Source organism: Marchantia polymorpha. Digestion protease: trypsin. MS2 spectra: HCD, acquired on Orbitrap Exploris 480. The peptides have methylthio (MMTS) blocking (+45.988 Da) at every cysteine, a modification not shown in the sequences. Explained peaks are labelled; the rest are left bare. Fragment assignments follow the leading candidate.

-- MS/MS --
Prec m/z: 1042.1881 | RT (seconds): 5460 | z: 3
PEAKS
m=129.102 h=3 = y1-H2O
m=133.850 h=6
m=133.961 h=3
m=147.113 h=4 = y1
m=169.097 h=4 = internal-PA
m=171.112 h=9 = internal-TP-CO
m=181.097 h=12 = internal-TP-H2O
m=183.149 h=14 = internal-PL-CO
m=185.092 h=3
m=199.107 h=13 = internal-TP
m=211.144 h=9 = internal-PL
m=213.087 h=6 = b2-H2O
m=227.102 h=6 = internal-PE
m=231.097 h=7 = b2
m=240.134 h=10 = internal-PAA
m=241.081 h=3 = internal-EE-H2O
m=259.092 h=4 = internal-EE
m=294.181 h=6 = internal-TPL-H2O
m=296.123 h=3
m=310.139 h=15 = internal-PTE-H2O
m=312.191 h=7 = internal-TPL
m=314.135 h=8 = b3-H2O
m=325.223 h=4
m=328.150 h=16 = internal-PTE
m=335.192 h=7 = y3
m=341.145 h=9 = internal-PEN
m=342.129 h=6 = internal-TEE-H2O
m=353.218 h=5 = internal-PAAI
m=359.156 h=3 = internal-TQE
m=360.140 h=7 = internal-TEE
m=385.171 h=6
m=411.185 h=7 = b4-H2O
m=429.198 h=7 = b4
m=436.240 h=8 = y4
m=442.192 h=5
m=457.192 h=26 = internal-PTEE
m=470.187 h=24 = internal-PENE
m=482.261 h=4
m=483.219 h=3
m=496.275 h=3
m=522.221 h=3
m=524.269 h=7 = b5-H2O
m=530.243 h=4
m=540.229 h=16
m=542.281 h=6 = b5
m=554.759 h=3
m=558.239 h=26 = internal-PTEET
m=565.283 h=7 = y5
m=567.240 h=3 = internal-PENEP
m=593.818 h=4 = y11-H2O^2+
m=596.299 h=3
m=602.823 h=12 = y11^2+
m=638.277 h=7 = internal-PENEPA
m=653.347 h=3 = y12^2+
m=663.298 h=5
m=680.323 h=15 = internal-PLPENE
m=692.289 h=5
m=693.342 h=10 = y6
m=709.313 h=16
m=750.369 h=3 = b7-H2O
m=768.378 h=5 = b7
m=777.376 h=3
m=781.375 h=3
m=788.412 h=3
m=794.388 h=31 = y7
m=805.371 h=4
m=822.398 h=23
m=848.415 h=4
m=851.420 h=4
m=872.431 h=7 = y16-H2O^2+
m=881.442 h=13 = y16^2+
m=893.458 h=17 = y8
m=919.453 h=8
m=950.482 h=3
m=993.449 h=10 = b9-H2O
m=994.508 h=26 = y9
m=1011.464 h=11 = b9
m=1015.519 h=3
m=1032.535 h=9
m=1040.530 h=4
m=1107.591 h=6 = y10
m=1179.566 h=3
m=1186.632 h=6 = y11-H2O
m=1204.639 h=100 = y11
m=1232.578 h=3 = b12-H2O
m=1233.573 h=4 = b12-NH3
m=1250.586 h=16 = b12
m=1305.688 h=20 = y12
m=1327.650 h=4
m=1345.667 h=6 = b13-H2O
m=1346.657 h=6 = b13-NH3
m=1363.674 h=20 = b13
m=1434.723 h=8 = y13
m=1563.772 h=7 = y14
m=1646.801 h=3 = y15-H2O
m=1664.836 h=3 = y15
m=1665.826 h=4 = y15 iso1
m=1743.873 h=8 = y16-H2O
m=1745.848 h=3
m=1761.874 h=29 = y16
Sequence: ETTPLPENEPAAIPTEETPLTVTQETSTK
Est. probability: 0.99
Modified residues: none
Molecular formula: C134H218N32O53
Mass error: +2.5 ppm
Explained intensity: 81%
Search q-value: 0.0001
Taxon: Marchantia polymorpha
Measured neutral mass: 3123.542 Da
Residues whose order the peaks leave open: E1-T2, T3-P4, P6-E7, N8-E9, P10-A12, S27-T28